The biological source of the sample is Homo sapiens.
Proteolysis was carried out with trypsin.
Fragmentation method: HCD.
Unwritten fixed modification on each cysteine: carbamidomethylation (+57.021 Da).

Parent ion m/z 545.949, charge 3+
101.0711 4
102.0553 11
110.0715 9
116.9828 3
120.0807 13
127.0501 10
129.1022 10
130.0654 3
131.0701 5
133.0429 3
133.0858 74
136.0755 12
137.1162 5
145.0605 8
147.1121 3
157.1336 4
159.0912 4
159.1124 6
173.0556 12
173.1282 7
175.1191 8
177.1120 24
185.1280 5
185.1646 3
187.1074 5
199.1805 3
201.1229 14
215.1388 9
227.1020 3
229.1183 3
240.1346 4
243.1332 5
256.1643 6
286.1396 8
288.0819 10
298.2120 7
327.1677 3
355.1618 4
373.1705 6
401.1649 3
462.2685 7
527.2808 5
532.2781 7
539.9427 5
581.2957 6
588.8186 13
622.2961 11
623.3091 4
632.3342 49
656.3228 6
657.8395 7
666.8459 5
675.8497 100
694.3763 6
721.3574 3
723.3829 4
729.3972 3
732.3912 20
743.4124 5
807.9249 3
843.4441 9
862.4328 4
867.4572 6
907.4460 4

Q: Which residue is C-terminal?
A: R, arginine.

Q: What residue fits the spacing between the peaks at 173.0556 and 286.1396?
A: The peaks are 113.0840 apart, matching leucine or isoleucine (L/I) with residue mass 113.0841.

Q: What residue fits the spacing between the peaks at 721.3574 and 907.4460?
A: The difference is 186.0886, which corresponds to tryptophan (W), residue mass 186.0793.

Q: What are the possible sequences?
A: GDLSSIRWVCSSLR, probability 99%

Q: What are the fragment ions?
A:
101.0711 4 ?
102.0553 11 ?
110.0715 9 ?
116.9828 3 ?
120.0807 13 ?
127.0501 10 ?
129.1022 10 ?
130.0654 3 ?
131.0701 5 ?
133.0429 3 immonium C(cam)
133.0858 74 ?
136.0755 12 ?
137.1162 5 ?
145.0605 8 a2
147.1121 3 ?
157.1336 4 ?
159.0912 4 immonium W
159.1124 6 ?
173.0556 12 b2
173.1282 7 int. LS-28
175.1191 8 y1
177.1120 24 ?
185.1280 5 ?
185.1646 3 ?
187.1074 5 ?
199.1805 3 ?
201.1229 14 int. LS
215.1388 9 ?
227.1020 3 ?
229.1183 3 int. DL
240.1346 4 ?
243.1332 5 ?
256.1643 6 ?
286.1396 8 b3
288.0819 10 ?
298.2120 7 ?
327.1677 3 ?
355.1618 4 b4-18
373.1705 6 b4
401.1649 3 ?
462.2685 7 y4
527.2808 5 ?
532.2781 7 y8^2+
539.9427 5 p-18^3+
581.2957 6 ?
588.8186 13 y9^2+
622.2961 11 y5
623.3091 4 ?
632.3342 49 y10^2+
656.3228 6 ?
657.8395 7 ?
666.8459 5 y11-18^2+
675.8497 100 y11^2+
694.3763 6 ?
721.3574 3 y6
723.3829 4 y12-18^2+
729.3972 3 b7
732.3912 20 y12^2+
743.4124 5 ?
807.9249 3 ?
843.4441 9 ?
862.4328 4 ?
867.4572 6 ?
907.4460 4 y7